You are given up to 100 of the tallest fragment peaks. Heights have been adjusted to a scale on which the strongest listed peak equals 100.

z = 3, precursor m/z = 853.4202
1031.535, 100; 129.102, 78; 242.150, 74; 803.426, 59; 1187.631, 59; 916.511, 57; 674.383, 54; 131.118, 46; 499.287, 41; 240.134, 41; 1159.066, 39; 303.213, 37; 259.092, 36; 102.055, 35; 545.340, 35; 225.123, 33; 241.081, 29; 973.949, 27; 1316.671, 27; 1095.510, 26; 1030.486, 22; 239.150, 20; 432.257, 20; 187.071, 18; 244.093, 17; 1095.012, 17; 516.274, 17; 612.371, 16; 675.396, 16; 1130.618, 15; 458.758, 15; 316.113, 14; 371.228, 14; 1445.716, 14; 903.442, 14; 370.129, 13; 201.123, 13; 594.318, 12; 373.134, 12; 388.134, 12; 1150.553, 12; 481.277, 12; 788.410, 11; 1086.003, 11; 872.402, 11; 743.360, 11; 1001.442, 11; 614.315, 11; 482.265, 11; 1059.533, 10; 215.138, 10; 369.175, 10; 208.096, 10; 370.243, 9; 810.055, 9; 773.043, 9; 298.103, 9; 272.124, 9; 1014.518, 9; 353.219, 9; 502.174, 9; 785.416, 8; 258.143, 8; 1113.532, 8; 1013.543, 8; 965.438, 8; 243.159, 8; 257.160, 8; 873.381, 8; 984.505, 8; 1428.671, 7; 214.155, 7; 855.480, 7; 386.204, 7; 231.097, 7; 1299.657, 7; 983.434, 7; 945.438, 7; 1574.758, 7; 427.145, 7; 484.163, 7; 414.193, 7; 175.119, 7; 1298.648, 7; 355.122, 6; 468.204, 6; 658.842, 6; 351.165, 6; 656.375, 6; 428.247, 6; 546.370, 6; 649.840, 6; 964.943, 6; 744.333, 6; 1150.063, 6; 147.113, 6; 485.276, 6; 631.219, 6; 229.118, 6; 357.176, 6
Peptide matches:
- IQKELGGEEEEEGVDLEELERK (prob. 99%)
Mods: none | Chemical formula: C107H176N28O44 | Theoretical neutral mass: 2557.2395 Da | Precursor mass error: -0.3 ppm | Bond coverage: 18 of 21 | Residues whose order the peaks leave open: I1-Q2, G7-E9
Ion assignments: 147.113 (y1), 303.213 (y2), 432.257 (y3), 545.340 (y4), 674.383 (y5), 803.426 (y6), 916.511 (y7), 458.758 (y7++), 1031.535 (y8), 516.274 (y8++), 1130.618 (y9), 1187.631 (y10), 594.318 (y10++), 1316.671 (y11), 658.842 (y11++), 1445.716 (y12), 1574.758 (y13), 945.438 (y16++), 973.949 (y17++), 1030.486 (y18++), 1095.012 (y19++), 1159.066 (y20++), 773.043 (y20+++), 242.150 (b2), 370.243 (b3), 499.287 (b4), 612.371 (b5), 984.505 (b9), 1113.532 (b10), 1428.671 (b13), 129.102 (y1-H2O), 656.375 (y5-H2O), 785.416 (y6-H2O), 1013.543 (y8-H2O), 1014.518 (y8-NH3), 1298.648 (y11-H2O), 1299.657 (y11-NH3), 649.840 (y11-H2O++), 964.943 (y17-H2O++), 965.438 (y17-NH3++), 1086.003 (y19-H2O++), 1150.063 (y20-H2O++), 1150.553 (y20-NH3++), 225.123 (b2-NH3), 353.219 (b3-NH3), 481.277 (b4-H2O), 482.265 (b4-NH3), 214.155 (a2), 187.071 (GE internal), 201.123 (DL-CO internal), 229.118 (DL internal), 231.097 (EE-CO internal), 240.134 (KE-H2O internal), 241.081 (EE-H2O internal), 244.093 (GGE internal), 257.160 (QK internal), 258.143 (KE internal), 259.092 (EE internal), 272.124 (GVD internal), 298.103 (GEE-H2O internal), 316.113 (GEE internal), 357.176 (ELGG internal), 371.228 (KEL internal), 373.134 (GGEE internal), 386.204 (QKE internal), 388.134 (EEE internal), 102.055 (imm. E), 1095.510 (y19++ iso1)

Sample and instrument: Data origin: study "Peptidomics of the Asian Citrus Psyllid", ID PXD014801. Biological source: Diaphorina citri. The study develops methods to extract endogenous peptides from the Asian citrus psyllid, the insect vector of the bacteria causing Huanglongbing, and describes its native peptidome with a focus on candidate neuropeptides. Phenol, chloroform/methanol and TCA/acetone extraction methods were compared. Peptides extracted with phenol, chloroform/methanol or TCA/acetone methods, separated by centrifugal ultrafiltration, desalted, and analysed by high-resolution LC-MS/MS on an Orbitrap Fusion Lumos. No enzymatic digestion preceded the measurement of these peptides. Measurements were performed with Orbitrap Fusion Lumos as the instrument.